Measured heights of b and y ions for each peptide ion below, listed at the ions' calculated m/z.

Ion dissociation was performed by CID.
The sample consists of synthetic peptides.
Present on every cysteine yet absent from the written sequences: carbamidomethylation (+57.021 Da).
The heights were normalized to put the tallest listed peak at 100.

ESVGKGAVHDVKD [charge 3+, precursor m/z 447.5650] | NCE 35
307.1506:100.0 y5++
361.2082:85.7 y3+
420.7141:71.4 y8++
433.2299:28.6 b9++
476.2351:57.1 y4+
490.7434:42.8 b10++
513.2723:57.1 y10++
540.2776:14.3 b11++
562.8066:85.7 y11++
604.3251:57.1 b12++
606.3226:14.3 y12++
613.2940:28.6 y5+

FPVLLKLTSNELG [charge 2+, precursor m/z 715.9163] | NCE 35
245.1284:4.0 b2+
318.1660:2.0 y3+
344.1969:8.0 b3+
432.2089:3.0 y4+
457.2809:11.0 b4+
519.2409:9.0 y5+
557.3370:4.0 b10++
570.3650:33.0 b5+
593.8557:3.0 y11++
620.2886:7.0 y6+
621.8583:51.0 b11++
642.3821:8.0 y12++
678.4003:100.0 b12++
698.4600:21.0 b6+
733.3727:4.0 y7+
811.5440:14.0 b7+
861.4677:20.0 y8+
912.5917:34.0 b8+
974.5517:19.0 y9+
999.6237:9.0 b9+
1087.6357:18.0 y10+
1113.6666:8.0 b10+
1186.7042:9.0 y11+
1242.7092:20.0 b11+
1283.7570:2.0 y12+

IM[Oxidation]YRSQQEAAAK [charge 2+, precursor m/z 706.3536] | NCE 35
289.1870:33.3 y3+
360.2242:100.0 y4+
526.7451:33.3 b8++
562.2637:100.0 b9++
576.2938:33.3 y10++
597.7822:33.3 b10++
988.5170:66.7 y9+
1052.4829:66.7 b8+
1123.5200:33.3 b9+
1194.5571:100.0 b10+
1265.5942:100.0 b11+

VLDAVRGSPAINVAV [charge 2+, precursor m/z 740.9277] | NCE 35
399.2238:1.0 b4+
402.2347:6.0 y4+
483.7720:2.0 b10++
498.2922:2.0 b5+
515.3188:2.0 y5+
540.3140:2.0 b11++
541.8195:2.0 y11++
586.3559:1.0 y6+
597.3355:33.0 b12++
634.8515:1.0 y13++
646.8697:100.0 b13++
654.3933:4.0 b6+
682.3882:77.0 b14++
683.4086:23.0 y7+
691.3936:1.0 y14++
711.4148:3.0 b7+
798.4468:19.0 b8+
827.4622:2.0 y9+
895.4996:2.0 b9+
966.5367:4.0 b10+
983.5632:3.0 y10+
1079.6207:24.0 b11+
1082.6317:3.0 y11+
1193.6637:5.0 b12+
1292.7321:2.0 b13+

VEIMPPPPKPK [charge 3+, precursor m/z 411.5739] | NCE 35
147.1128:2.0 y1+
229.1183:36.0 b2+
283.6867:7.0 y5++
332.2130:4.0 y6++
342.2024:7.0 b3+
372.2605:3.0 y3+
380.7394:100.0 y7++
446.2597:23.0 y8++
469.3133:12.0 y4+
473.2428:7.0 b4+
502.8017:51.0 y9++
543.8044:2.0 b10++
566.3661:12.0 y5+
567.3230:18.0 y10++
570.2956:8.0 b5+
663.4188:4.0 y6+
667.3484:3.0 b6+
760.4716:6.0 y7+

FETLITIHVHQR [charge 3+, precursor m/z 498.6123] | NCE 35
277.1183:16.0 b2+
338.6855:2.0 y5++
378.1660:3.0 b3+
395.2275:1.0 y6++
440.2365:2.0 y3+
445.7514:6.0 y7++
502.2934:2.0 y8++
539.3049:2.0 y4+
558.8354:8.0 y9++
609.3593:100.0 y10++
673.8806:6.0 y11++
676.3638:2.0 y5+